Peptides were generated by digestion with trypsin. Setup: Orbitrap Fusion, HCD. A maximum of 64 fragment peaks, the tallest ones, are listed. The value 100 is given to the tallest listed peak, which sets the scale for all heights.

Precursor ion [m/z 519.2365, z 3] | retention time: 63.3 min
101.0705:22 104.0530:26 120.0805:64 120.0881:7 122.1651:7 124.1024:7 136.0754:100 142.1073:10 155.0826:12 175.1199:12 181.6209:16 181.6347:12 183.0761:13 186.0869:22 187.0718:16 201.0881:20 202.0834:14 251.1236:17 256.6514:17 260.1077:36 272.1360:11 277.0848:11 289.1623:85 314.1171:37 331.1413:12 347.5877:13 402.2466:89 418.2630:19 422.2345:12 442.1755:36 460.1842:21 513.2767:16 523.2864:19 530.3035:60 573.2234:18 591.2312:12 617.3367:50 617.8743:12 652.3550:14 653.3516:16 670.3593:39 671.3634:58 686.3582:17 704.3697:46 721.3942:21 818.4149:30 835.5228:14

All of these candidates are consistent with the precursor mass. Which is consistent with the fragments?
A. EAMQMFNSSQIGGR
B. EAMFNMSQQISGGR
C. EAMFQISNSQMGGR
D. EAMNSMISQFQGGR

A, namely EAMQMFNSSQIGGR.

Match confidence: 99%
Fragment assignments: 175.1199: y1; 289.1623: y3; 402.2466: y4; 530.3035: y5; 617.3367: y6; 704.3697: y7; 818.4149: y8; 201.0881: b2; 460.1842: b4; 591.2312: b5; 272.1360: y3-NH3; 513.2767: y5-NH3; 686.3582: y7-H2O; 183.0761: b2-H2O; 314.1171: b3-H2O; 442.1755: b4-H2O; 573.2234: b5-H2O; 202.0834: int. NS; 260.1077: int. MQ; 331.1413: int. AMQ; 101.0705: Q immonium; 104.0530: M immonium; 120.0805: F immonium